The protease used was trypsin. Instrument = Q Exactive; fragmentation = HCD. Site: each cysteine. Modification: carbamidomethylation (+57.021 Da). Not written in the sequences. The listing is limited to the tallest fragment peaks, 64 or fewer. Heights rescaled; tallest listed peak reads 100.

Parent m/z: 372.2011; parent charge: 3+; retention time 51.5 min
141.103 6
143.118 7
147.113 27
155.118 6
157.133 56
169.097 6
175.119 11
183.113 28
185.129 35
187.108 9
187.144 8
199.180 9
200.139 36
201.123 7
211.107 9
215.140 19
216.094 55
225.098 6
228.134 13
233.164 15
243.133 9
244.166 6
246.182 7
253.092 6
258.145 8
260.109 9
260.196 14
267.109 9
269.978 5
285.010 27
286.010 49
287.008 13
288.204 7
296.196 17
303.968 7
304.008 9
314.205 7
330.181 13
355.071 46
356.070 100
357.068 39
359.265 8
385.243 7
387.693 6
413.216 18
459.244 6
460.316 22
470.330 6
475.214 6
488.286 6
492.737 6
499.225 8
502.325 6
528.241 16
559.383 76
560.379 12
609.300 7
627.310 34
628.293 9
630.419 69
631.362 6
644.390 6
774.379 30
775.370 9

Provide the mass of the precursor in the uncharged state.
The value is 1113.581 Da, the product of (m/z − 1.00728) and 3.

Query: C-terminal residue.
Lysine (K)

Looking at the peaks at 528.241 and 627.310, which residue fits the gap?
The gap comes to 99.069. The residue that fits is valine (V), residue mass 99.068.

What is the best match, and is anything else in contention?
LNLFVDHEK (almost certain)

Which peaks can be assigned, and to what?
- 200.139: a2
- 627.310: y5
- 774.379: y6
- 147.113: y1
- 413.216: y3
- 528.241: y4
- 228.134: b2
- 211.107: b2-17
- 258.145: y2-18
- 609.300: y5-18
- 387.693: y6^2
- 488.286: b4

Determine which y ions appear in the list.
y1, y3, y4, y5 and y6.

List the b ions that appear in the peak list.
b2 and b4.

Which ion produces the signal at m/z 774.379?
The peak at m/z 774.379 is assigned to y6, which represents the last 6 residues (FVDHEK), charge 1+.

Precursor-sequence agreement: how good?
The computed m/z is 372.2012; the error is therefore -0.3 ppm.